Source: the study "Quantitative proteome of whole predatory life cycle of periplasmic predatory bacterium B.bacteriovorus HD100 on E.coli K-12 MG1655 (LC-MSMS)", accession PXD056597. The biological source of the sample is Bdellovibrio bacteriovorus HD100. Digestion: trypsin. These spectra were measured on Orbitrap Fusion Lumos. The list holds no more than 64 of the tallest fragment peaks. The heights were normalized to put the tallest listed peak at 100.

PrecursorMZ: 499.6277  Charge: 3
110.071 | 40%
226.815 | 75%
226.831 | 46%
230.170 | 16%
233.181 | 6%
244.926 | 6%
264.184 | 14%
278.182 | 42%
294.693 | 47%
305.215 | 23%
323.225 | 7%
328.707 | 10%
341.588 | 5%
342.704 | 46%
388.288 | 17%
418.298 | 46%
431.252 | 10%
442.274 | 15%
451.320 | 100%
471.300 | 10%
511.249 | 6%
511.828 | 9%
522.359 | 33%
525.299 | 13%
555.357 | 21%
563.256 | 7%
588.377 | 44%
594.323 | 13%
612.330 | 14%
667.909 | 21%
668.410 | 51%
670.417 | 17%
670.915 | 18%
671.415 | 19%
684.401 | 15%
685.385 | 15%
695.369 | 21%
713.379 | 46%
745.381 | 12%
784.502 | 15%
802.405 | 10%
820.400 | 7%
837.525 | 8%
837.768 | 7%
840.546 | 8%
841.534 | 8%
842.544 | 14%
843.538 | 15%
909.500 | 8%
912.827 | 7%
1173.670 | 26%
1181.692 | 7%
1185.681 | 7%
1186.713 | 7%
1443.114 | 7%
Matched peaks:
| m/z | ion |
|---|---|
| 451.320 | y1+ |
| 588.377 | y2+ |
| 294.693 | y2++ |
| 784.502 | y4+ |
| 525.299 | b2+ |
| 612.330 | b3+ |
| 713.379 | b4+ |
| 909.500 | b6+ |
| 670.417 | y3-NH3+ |
| 594.323 | b3-H2O+ |
| 695.369 | b4-H2O+ |
| 685.385 | a4+ |
| 110.071 | H immonium |
| 305.215 | tag ion |
Candidate: [+304.2071]-GYSTPVHK[+304.2071] (prob. 98%)
Elemental formula: C56[13C]14H111N13[15N]4O18; Monoisotopic mass: 1495.8644 Da; Mass error: -2.1 ppm; Backbone bonds with an ion: 5 of 7; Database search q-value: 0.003; Taxon: Bdellovibrio bacteriovorus; Precursor neutral mass: 1495.861 Da